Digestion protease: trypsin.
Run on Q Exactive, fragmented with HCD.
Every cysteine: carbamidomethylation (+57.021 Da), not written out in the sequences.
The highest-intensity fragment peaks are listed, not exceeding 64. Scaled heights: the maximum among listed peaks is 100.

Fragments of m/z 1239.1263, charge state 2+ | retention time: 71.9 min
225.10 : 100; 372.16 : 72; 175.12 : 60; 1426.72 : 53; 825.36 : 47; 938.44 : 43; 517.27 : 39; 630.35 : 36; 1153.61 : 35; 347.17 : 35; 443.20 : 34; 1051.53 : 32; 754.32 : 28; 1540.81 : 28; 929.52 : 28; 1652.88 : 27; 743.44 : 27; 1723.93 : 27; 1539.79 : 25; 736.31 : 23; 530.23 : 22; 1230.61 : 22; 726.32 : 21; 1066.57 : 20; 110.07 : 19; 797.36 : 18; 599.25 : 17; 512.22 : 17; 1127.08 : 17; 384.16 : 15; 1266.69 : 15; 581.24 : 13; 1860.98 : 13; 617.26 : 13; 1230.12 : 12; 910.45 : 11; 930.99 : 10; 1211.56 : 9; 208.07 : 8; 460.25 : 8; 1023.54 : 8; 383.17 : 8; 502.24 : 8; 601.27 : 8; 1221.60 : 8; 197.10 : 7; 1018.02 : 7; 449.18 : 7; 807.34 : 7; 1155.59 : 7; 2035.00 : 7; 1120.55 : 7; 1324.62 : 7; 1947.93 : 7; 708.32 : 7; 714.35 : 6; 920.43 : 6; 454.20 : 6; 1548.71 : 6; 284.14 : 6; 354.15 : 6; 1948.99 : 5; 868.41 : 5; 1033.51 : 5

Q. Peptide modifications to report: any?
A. Negative.

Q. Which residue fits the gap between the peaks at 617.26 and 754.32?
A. Difference 137.06, in line with histidine (H) (residue mass 137.06).

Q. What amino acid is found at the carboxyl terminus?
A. Arginine, R.

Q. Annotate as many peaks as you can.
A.
m/z 110.07: H immonium
m/z 175.12: y(1)+
m/z 197.10: a(2)+
m/z 225.10: b(2)+
m/z 347.17: y(3)+
m/z 354.15: b(3)-H2O+
m/z 372.16: b(3)+
m/z 383.17: int. ASSH
m/z 443.20: b(4)+
m/z 460.25: y(4)+
m/z 502.24: a(5)+
m/z 512.22: b(5)-H2O+
m/z 517.27: y(5)+
m/z 530.23: b(5)+
m/z 599.25: b(6)-H2O+
m/z 617.26: b(6)+
m/z 630.35: y(6)+
m/z 726.32: a(7)+
m/z 736.31: b(7)-H2O+
m/z 743.44: y(7)+
m/z 754.32: b(7)+
m/z 797.36: a(8)+
m/z 807.34: b(8)-H2O+
m/z 825.36: b(8)+
m/z 910.45: a(9)+
m/z 920.43: b(9)-H2O+
m/z 929.52: y(8)+
m/z 930.99: y(16)++
m/z 938.44: b(9)+
m/z 1018.02: y(18)++
m/z 1023.54: a(10)+
m/z 1033.51: b(10)-H2O+
m/z 1051.53: b(10)+
m/z 1066.57: y(9)+
m/z 1127.08: y(20)++
m/z 1153.61: y(10)+
m/z 1211.56: b(11)+
m/z 1230.12: precursor-H2O++
m/z 1230.61: precursor-NH3++
m/z 1266.69: y(11)+
m/z 1426.72: y(12)+
m/z 1539.79: y(13)+
m/z 1540.81: y(13)+ isotope
m/z 1652.88: y(14)+
m/z 1723.93: y(15)+
m/z 1860.98: y(16)+

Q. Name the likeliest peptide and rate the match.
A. {"SHFASSHALICISHWILGIGDR": "99%"}

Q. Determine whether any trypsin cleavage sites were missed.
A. None present.